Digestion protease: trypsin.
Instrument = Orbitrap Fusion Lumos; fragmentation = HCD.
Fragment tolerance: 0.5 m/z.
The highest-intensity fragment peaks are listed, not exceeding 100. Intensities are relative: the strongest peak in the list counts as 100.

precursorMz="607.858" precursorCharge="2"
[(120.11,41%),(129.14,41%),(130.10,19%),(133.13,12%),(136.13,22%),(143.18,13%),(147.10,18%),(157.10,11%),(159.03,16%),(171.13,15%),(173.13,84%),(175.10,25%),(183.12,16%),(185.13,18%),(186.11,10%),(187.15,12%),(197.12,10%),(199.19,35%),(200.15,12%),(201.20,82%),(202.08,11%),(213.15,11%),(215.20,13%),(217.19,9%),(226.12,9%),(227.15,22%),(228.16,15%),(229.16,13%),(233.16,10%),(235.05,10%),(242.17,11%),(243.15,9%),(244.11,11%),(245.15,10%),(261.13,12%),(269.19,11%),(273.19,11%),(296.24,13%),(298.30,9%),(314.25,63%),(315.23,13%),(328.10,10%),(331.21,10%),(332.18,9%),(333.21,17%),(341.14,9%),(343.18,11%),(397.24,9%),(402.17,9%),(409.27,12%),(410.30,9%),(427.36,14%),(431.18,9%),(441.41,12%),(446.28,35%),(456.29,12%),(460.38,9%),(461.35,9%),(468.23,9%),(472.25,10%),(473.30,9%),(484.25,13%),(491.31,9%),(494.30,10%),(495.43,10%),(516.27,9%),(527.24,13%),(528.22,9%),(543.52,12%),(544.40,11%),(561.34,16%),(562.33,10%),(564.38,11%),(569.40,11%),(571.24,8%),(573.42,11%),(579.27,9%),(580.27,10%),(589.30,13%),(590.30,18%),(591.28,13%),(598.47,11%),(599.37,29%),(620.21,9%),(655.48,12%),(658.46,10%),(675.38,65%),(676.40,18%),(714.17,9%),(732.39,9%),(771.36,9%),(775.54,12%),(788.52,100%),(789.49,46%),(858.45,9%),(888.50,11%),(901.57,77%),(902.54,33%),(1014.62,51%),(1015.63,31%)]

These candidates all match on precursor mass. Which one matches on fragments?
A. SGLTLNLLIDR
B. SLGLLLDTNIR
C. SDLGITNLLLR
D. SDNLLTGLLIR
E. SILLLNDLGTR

SILLLNDLGTR, candidate E.

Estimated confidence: near certain
Assignments: y7 788.52, a2 173.13, b2 201.20, y8 901.57, y6 675.38, b3 314.25, y9 1014.62, y7 isotope 789.49, y4 446.28, y8 isotope 902.54, y9 isotope 1015.63, y1 175.10, y6 isotope 676.40, y3 333.21, y5 561.34, b2-H2O 183.12, b4 427.36, b3-H2O 296.24, b4-H2O 409.27, y1-H2O 157.10